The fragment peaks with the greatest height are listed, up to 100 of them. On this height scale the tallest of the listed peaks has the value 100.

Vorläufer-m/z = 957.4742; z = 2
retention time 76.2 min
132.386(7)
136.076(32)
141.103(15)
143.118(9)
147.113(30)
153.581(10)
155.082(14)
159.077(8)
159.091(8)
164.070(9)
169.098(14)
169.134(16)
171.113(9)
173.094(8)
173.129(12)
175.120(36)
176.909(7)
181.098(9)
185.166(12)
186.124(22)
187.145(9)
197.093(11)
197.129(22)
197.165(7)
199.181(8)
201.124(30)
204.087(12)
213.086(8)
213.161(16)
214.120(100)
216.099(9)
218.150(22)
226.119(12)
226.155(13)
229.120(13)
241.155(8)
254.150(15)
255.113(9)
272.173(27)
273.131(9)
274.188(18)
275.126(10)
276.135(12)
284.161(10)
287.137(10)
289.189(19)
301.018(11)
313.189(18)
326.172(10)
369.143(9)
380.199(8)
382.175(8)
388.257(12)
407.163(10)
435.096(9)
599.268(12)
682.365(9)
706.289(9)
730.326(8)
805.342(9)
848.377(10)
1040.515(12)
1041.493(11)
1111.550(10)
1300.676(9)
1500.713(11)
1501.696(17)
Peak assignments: 147.113 -> y1, 186.124 -> a2, 197.093 -> b2-NH3, 201.124 -> y2-NH3, 214.120 -> b2, 218.150 -> y2, 289.189 -> y3, 313.189 -> b3, 388.257 -> y4, 1040.515 -> y10, 1111.550 -> y11, 1500.713 -> y15
Candidate: VNVTTSSNACDFSSLVAAK
Posterior probability: 99%
PTMs: none
Monoisotopic mass: 1912.9200 Da
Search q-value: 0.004
Order not fixed by the main ion series: V1-N2, T5-N8, C10-L15

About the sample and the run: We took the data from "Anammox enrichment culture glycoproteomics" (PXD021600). The study's record names Candidatus Kuenenia stuttgartensis and Candidatus Brocadia sapporoensis. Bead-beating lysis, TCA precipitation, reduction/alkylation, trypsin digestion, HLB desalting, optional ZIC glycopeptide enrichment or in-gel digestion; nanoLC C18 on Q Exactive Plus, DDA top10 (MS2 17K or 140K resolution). Recorded for this sample: material: enrichment culture biomass. Digested with trypsin. MS2 fragmentation method: HCD.